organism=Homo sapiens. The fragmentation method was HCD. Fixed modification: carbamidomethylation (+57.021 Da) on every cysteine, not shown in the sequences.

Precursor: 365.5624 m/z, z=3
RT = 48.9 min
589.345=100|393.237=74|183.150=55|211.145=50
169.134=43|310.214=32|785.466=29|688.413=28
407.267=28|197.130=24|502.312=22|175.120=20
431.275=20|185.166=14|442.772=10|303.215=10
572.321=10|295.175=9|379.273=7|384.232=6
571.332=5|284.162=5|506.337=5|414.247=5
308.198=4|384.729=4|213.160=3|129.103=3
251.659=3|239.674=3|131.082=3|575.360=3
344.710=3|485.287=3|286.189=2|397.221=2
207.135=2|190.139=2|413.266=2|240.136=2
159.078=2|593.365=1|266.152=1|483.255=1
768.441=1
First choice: PLVPVSAQKR
Probability: 99%
PTMs: none
Mass error: +4.2 ppm
Bonds covered: 8 of 9
From protein: Mitochondrial import receptor subunit TOM34 (TOMM34, Q15785)
Precursor neutral mass: 1093.665 Da
Order not shown by the fragments: P1-L2
Peak labels: 589.345 [y5], 393.237 [y7++], 183.150 [a2], 211.145 [b2], 169.134 [internal VP-CO], 310.214 [b3], 785.466 [y7], 688.413 [y6], 407.267 [b4], 197.130 [internal VP], 502.312 [y4], 175.120 [y1], 431.275 [y3], 185.166 [internal LV-CO], 442.772 [y8++], 303.215 [y2], 572.321 [y5-NH3], 295.175 [y5++], 379.273 [a4], 384.232 [y7-H2O++], 571.332 [y5-H2O], 284.162 [internal PVS], 506.337 [b5], 414.247 [y3-NH3], 213.160 [internal LV], 251.659 [y4++], 131.082 [internal SA-CO], 575.360 [b6-H2O], 344.710 [y6++], 485.287 [y4-NH3], 286.189 [y2-NH3], 413.266 [y3-H2O], 159.078 [internal SA], 593.365 [b6], 266.152 [internal PVS-H2O], 483.255 [internal PVSAQ], 768.441 [y7-NH3]